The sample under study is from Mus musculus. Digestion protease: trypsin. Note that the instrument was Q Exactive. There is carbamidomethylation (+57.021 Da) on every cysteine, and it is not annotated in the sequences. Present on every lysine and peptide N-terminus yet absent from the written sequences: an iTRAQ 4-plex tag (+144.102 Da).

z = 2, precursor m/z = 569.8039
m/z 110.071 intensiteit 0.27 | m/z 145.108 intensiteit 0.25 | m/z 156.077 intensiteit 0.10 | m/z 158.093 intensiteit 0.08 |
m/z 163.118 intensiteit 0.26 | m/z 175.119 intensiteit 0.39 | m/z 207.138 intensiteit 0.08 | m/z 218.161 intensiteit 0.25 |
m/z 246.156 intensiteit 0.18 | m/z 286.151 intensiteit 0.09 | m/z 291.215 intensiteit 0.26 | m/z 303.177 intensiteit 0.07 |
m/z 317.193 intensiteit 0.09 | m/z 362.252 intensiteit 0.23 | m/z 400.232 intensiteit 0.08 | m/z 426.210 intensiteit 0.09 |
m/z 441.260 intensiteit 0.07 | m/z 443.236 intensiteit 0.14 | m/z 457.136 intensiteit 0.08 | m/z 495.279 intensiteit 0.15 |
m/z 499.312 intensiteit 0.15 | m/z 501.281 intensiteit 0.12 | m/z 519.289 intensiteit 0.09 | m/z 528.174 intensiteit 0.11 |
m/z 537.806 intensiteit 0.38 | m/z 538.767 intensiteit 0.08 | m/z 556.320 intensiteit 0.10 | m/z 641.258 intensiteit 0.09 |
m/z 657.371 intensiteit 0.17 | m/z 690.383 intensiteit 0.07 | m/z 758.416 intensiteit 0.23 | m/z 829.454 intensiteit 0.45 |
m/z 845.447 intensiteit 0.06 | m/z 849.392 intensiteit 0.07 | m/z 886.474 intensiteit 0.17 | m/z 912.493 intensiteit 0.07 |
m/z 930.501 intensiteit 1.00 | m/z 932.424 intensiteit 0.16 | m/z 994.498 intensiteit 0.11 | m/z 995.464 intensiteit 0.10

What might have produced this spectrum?
TATTIGM[Oxidation]QR, 99%

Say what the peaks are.
145.108	whole tag
158.093	y1-NH3
175.119	y1
218.161	a1
246.156	b1
286.151	y2-NH3
303.177	y2
317.193	b2
400.232	b3-H2O
443.236	y4-CH4SO
501.281	b4-H2O
519.289	b4
537.806	precursor-CH4SO++
556.320	y5-CH4SO
657.371	y6-CH4SO
758.416	y7-CH4SO
829.454	y8-CH4SO

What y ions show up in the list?
y1 and y2.

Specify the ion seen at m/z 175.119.
m/z 175.119: y1, the last residue (R), charge 1+.

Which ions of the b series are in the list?
b1, b2 and b4.

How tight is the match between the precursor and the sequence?
The m/z should be 569.8040 in theory, so the error is -0.1 ppm.